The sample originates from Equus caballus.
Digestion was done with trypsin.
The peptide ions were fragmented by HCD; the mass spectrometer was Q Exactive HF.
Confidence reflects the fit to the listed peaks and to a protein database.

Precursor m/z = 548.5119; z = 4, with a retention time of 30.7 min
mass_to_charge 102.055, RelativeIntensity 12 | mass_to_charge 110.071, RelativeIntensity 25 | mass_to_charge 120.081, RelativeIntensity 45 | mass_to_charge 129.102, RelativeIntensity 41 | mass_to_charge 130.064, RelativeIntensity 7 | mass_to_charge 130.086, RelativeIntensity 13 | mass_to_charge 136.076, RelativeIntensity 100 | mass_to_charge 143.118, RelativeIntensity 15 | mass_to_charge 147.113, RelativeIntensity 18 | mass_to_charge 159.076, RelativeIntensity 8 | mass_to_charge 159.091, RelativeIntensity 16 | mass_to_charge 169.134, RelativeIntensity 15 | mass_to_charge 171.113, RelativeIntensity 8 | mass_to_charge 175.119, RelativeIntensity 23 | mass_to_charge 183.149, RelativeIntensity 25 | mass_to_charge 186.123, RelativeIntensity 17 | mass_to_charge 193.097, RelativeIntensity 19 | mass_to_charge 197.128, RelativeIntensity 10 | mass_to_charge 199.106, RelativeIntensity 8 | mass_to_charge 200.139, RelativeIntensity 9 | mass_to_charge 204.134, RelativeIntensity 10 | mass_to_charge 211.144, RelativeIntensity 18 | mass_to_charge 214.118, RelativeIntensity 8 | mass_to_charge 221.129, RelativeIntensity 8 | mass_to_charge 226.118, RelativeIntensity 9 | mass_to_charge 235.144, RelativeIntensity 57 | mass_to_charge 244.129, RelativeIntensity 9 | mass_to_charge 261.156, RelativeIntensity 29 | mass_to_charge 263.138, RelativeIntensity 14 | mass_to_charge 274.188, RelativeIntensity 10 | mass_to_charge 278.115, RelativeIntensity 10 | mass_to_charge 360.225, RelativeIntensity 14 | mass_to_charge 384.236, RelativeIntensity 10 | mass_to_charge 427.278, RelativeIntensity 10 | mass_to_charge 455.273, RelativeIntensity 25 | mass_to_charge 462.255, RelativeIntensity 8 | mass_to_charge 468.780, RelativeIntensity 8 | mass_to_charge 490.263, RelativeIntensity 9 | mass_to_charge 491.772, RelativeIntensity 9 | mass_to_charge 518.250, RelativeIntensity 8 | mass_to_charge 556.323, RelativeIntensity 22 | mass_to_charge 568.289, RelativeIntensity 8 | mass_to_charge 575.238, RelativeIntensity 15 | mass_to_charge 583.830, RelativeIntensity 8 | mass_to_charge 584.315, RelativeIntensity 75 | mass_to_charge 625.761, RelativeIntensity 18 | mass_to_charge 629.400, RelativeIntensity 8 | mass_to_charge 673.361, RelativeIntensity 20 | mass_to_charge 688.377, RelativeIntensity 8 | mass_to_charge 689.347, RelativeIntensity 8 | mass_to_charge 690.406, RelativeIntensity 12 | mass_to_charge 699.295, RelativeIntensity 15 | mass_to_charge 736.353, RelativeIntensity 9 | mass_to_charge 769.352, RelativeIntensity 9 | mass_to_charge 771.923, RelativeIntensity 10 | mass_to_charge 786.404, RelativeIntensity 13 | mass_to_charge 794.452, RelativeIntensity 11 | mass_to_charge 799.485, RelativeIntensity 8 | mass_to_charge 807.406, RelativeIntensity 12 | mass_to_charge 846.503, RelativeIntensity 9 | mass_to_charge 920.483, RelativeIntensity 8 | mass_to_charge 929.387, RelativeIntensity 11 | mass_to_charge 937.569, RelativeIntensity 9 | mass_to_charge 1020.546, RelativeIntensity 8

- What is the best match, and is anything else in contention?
  RGVAAEPLFTGYC[Carbamidomethyl]NHEDRV (99%)

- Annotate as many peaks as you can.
  102.055 is imm(E); 110.071 is imm(H); 120.081 is imm(F); 136.076 is imm(Y); 274.188 is y_2+; 384.236 is b_4+; 427.278 is a_5+; 455.273 is b_5+; 462.255 is b_9-H2O++; 518.250 is y_4+; 575.238 is y_9++; 584.315 is b_6+; 625.761 is y_10++; 699.295 is y_11++; 769.352 is y_6+; 794.452 is b_8+; 929.387 is y_7+

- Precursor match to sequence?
  Taking 548.5142 as the calculated m/z, the error equals -4.2 ppm.

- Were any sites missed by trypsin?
  Yes, 2: after R1 and R18.

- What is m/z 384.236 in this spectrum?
  You are looking at b_4+ at m/z 384.236, which corresponds to the first 4 residues (RGVA), charge 1+.

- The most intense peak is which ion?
  m/z 136.076: imm(Y), the immonium ion of tyrosine.